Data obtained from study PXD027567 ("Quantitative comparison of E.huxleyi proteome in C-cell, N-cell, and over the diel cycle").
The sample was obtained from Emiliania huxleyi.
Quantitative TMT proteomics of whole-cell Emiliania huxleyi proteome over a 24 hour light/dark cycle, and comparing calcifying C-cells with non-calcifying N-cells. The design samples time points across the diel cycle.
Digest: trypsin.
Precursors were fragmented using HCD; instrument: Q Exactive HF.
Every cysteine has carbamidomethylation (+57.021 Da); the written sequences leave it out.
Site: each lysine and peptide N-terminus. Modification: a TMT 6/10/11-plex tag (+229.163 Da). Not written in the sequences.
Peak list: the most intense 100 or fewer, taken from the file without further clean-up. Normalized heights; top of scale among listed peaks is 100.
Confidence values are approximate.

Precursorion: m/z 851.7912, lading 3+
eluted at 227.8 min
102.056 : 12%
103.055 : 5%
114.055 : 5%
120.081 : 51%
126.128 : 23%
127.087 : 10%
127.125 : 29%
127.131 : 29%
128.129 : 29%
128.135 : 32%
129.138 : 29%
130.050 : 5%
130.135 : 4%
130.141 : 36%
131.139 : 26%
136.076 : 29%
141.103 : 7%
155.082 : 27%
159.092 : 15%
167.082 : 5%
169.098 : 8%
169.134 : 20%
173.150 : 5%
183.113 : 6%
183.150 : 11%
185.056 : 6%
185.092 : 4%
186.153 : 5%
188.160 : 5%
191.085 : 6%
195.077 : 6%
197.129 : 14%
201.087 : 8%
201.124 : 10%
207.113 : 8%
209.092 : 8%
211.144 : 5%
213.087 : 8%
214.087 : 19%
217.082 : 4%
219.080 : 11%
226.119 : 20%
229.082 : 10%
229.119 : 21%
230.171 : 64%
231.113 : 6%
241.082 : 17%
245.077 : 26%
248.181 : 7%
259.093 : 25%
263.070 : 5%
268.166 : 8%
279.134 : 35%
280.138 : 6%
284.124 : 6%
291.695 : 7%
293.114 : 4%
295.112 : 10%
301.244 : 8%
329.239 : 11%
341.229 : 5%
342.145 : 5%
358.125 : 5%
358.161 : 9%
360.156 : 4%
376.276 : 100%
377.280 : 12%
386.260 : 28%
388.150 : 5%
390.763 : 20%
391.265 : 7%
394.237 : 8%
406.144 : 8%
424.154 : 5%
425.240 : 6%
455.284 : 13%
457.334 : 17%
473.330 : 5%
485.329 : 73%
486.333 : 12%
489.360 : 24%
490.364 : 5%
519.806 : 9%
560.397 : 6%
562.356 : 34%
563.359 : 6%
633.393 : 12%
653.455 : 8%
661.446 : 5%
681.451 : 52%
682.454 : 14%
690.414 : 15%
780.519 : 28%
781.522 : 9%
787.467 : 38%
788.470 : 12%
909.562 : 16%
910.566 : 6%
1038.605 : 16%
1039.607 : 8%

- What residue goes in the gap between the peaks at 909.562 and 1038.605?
  The two peaks differ by 129.043; this matches glutamate (E), residue mass 129.043.

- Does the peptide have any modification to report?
  Yes, modified as follows: oxidation on M10.

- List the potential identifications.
  VGVPVVEEFM(ox)AAYEPGAWK - 99%

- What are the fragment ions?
  102.056 -> immonium E | 120.081 -> immonium F | 126.128 -> reporter | 127.087 -> internal-PG-CO | 127.125 -> reporter | 127.131 -> reporter | 128.129 -> reporter | 128.135 -> reporter | 129.138 -> reporter | 130.135 -> reporter | 130.141 -> reporter | 131.139 -> reporter | 136.076 -> immonium Y | 155.082 -> internal-PG | 159.092 -> immonium W | 169.134 -> internal-VP-CO | 191.085 -> internal-M(ox)A-CO | 197.129 -> internal-VP | 201.124 -> internal-VE-CO | 219.080 -> internal-M(ox)A | 226.119 -> internal-PGA | 229.119 -> internal-VE | 230.171 -> whole tag | 241.082 -> internal-EE-H2O | 259.093 -> internal-EE | 284.124 -> internal-EPG | 293.114 -> internal-YE | 295.112 -> internal-FM(ox) | 301.244 -> a1+ | 329.239 -> b1+ | 358.161 -> internal-VEE | 376.276 -> y1+ | 377.280 -> y1+ 13C | 386.260 -> b2+ | 394.237 -> y5++ | 406.144 -> internal-EFM(ox)-H2O | 424.154 -> internal-EFM(ox) | 425.240 -> internal-PVVE | 457.334 -> a3+ | 485.329 -> b3+ | 486.333 -> b3+ 13C | 562.356 -> y2+ | 563.359 -> y2+ 13C | 633.393 -> y3+ | 653.455 -> a5+ | 681.451 -> b5+ | 682.454 -> b5+ 13C | 690.414 -> y4+ | 780.519 -> b6+ | 781.522 -> b6+ 13C | 787.467 -> y5+ | 788.470 -> y5+ 13C | 909.562 -> b7+ | 910.566 -> b7+ 13C | 1038.605 -> b8+ | 1039.607 -> b8+ 13C

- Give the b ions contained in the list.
  b1, b2, b3, b5, b6, b7 and b8.

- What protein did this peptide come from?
  Ferredoxin-sulfite reductase (SIR1, R1BJR7), residues 667 to 685; it is shared, with other genes numbering 2.